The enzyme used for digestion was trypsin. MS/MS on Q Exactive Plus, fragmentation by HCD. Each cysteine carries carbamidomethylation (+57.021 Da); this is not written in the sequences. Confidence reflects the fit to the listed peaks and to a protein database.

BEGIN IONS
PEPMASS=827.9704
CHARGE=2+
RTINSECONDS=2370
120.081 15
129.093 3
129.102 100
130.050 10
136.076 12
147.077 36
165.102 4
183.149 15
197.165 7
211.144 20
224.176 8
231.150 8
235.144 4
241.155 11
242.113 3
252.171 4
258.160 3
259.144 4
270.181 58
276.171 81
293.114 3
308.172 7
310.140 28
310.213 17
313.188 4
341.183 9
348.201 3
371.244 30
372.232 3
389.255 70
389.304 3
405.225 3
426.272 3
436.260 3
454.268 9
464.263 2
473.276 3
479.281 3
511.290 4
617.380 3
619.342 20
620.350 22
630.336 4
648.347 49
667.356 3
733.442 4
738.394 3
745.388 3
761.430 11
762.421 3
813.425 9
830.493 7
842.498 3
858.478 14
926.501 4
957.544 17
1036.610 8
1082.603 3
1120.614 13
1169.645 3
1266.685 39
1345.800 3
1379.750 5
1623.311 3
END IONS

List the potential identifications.
FKLPSGVIGHPIVYQ
Confidence: near certain

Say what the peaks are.
120.081 -> imm. F; 130.050 -> y1-NH3; 136.076 -> imm. Y; 147.077 -> y1; 183.149 -> int LP-CO; 211.144 -> int LP; 242.113 -> int PSG; 258.160 -> b2-H2O; 259.144 -> b2-NH3; 270.181 -> int GVI; 276.171 -> b2; 293.114 -> y2-NH3; 308.172 -> int IGH; 310.140 -> y2; 310.213 -> int PIV; 341.183 -> int PSGV; 348.201 -> int HPI; 371.244 -> b3-H2O; 372.232 -> b3-NH3; 389.255 -> b3; 405.225 -> int IGHP; 426.272 -> int KLPS; 454.268 -> int PSGVI; 473.276 -> int PIVY; 511.290 -> int PSGVIG; 619.342 -> y5; 813.425 -> y7; 926.501 -> y8; 1082.603 -> y10; 1169.645 -> y11; 1266.685 -> y12; 1345.800 -> b13

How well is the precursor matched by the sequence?
Expected m/z 827.9694; deviation +1.2 ppm.

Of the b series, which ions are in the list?
b2, b3 and b13.

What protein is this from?
Methanol dehydrogenase (LMG27198_46080, A0A9W6LUK1, Methylocystis echinoides), residues 537 to 551 (shared; other genes: 2).